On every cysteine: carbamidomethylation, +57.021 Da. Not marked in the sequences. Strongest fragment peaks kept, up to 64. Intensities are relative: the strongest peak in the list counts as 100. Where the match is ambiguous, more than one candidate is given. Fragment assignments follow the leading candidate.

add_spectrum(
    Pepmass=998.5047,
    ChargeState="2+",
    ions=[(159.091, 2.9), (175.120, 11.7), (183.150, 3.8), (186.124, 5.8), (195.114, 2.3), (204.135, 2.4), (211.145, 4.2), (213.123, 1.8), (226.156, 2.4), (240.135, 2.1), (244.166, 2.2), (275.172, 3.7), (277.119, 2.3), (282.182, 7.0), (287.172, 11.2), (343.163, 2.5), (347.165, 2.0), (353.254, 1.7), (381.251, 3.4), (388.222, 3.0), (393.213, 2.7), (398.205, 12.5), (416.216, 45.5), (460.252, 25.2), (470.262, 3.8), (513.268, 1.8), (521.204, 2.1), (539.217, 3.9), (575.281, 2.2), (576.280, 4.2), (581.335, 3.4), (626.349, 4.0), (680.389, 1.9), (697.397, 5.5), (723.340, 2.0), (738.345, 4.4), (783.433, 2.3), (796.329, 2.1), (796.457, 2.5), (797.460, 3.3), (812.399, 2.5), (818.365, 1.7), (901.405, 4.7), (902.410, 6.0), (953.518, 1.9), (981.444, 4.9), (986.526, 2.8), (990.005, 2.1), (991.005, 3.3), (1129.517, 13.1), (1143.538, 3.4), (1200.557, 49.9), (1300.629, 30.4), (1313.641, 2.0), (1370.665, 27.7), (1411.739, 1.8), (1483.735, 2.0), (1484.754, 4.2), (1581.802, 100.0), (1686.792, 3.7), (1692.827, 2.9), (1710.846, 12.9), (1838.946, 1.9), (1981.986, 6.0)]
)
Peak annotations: y1 +R = 175.120 | y3 +GD = 347.165 | y4 +L = 460.252 | y5 +D = 575.281 | y6 +Y = 738.345 | y7 +Y = 901.405 | y9 +EV = 1129.517 | y10 +A = 1200.557 | y12 +AV = 1370.665 | y13 +L = 1483.735 | b3 +TGK = 287.172 | b4 +E = 416.216 | b5 +P = 513.268 | b6 +L = 626.349 | b7 +A = 697.397 | b8 +V = 796.457 | y15-17 = 1692.827 | b4-18 = 398.205 | a4 = 388.222 | p-17^2 = 990.005 | int PL-28 = 183.150 | int GK = 186.124 | int PL = 211.145 | int PLA = 282.182 | int PLAV = 381.251 | int PLAVAE = 581.335
Peptide call: TGKEPLAVAEVYYDLGDR - 99%
Molecular formula: C89H138N22O30
Precursor mass error: -0.0 ppm
Intensity explained: 52%
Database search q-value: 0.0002
From protein: NAD-specific glutamate dehydrogenase (gdhB2, A0ABY3Z564)
Species: Streptomyces rimosus
Neutral mass: 1994.995 Da

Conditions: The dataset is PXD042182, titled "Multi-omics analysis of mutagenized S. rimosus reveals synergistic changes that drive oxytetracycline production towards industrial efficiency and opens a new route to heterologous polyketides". Sample source (organism): Streptomyces rimosus subsp. rimosus. Conditions of this sample: material: cells. Protease used: trypsin. Measurements were performed with Q Exactive HF as the instrument. Multiply charged fragments may be listed at their singly charged m/z, since the data were charge-deconvoluted.